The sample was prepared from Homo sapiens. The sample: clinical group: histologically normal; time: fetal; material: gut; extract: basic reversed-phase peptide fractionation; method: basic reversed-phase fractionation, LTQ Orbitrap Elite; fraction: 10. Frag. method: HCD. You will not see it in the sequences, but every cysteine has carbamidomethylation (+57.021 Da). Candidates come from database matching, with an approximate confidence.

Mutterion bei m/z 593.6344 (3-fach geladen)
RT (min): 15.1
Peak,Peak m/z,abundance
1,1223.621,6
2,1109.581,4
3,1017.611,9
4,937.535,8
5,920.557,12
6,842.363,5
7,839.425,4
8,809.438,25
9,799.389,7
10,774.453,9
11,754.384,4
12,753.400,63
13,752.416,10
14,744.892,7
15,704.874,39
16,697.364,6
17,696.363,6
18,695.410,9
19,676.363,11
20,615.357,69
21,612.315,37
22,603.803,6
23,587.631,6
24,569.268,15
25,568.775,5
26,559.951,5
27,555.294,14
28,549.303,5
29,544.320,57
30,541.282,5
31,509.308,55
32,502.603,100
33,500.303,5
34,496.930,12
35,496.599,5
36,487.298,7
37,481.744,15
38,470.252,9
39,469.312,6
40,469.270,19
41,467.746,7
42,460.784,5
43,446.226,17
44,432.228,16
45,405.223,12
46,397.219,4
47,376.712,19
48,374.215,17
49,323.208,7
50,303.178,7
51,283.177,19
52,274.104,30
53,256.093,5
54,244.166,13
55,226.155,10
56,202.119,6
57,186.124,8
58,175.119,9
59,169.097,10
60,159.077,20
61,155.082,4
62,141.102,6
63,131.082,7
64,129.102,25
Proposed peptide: TGDPGKNGDKGHAGLAGAR
Confidence: 99%
Modified residues: none | Elemental formula: C72H119N27O26 | Matched intensity: 70% | Cleavages seen: 16 of 18 | Protein: Collagen alpha-2(I) chain (COL1A2, P08123) | Location: 501-519 | Protein's organism: Homo sapiens | Observed mass: 1777.881 Da | Stretches of unproven order: G8-D9, G17-A18
Annotation:
ion	m/z
y1	175.119
y3	303.178
y4	374.215
y5	487.298
y6	544.320
y7	615.357
y8	752.416
y8^2+	376.712
y9	809.438
y9^2+	405.223
y10	937.535
y10^2+	469.270
y12	1109.581
y12^2+	555.294
y13	1223.621
y13^2+	612.315
y14^2+	676.363
y15^2+	704.874
y16^2+	753.400
y16^3+	502.603
y18^2+	839.425
y18^3+	559.951
b2	159.077
b3	274.104
b9	842.363
y13-NH3^2+	603.803
y15-NH3^2+	696.363
y16-NH3^2+	744.892
b3-H2O	256.093
a2	131.082
precursor-H2O^3+	587.631
int(PG)	155.082
int(GK)	186.124
int(PGK)	283.177
int(PGKN)	397.219
int(PGKNGD)	569.268